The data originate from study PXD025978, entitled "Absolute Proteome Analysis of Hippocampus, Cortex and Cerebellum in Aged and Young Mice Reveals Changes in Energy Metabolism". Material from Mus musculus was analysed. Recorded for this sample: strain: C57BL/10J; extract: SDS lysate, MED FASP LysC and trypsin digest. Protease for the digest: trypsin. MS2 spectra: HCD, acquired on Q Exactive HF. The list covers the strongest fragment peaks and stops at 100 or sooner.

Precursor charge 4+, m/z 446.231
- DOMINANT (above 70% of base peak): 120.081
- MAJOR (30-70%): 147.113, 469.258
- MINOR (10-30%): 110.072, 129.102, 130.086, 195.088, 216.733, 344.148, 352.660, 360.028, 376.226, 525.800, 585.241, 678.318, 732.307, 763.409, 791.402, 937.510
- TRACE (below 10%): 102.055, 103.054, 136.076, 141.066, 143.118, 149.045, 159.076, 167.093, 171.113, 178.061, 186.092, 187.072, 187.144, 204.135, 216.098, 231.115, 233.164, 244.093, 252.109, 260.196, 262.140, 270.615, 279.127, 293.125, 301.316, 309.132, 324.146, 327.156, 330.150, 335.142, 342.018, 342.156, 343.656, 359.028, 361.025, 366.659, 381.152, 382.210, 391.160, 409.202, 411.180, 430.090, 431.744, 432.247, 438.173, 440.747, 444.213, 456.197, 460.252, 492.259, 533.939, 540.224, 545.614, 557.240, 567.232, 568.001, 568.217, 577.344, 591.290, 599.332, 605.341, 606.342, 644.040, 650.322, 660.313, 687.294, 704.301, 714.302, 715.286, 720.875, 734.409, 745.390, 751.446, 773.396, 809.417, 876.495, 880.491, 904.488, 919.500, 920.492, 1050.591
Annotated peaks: [(147.113, "y1 +K"), (260.196, "y2 +L"), (751.446, "y6"), (376.226, "y6++"), (880.491, "y7 +E"), (440.747, "y7++"), (937.510, "y8 +G"), (469.258, "y8++"), (1050.591, "y9 +I"), (525.800, "y9++"), (599.332, "y10++ +F"), (720.875, "y12++ +NE"), (545.614, "y14+++ +GH"), (342.156, "b3 +FGH"), (456.197, "b4 +N"), (585.241, "b5 +E"), (293.125, "b5++"), (732.307, "b6 +F"), (366.659, "b6++"), (129.102, "y1-H2O"), (130.086, "y1-NH3"), (431.744, "y7-H2O++"), (919.500, "y8-H2O"), (460.252, "y8-H2O++"), (324.146, "b3-H2O"), (567.232, "b5-H2O"), (568.217, "b5-NH3"), (714.302, "b6-H2O"), (715.286, "b6-NH3"), (143.118, "internal IG-CO"), (159.076, "internal GE-CO"), (167.093, "internal GH-CO"), (171.113, "internal IG"), (187.072, "internal GE"), (195.088, "internal GH"), (216.098, "internal NE-CO"), (244.093, "internal NE"), (252.109, "internal HN"), (309.132, "internal GHN"), (381.152, "internal HNE"), (391.160, "internal NEF"), (438.173, "internal GHNE"), (492.259, "internal TRFS"), (102.055, "imm. E"), (110.072, "imm. H"), (120.081, "imm. F"), (432.247, "y7-H2O++ iso1")]
What it could be:
1. FGHNEFIGETRFSLK | very strong, 99%
Modified residues: none; Chemical formula: C82H120N22O23; Backbone bonds with an ion: 10 of 14; Neutral mass: 1780.895 Da; Order not shown by the fragments: G2-H3, T10-S13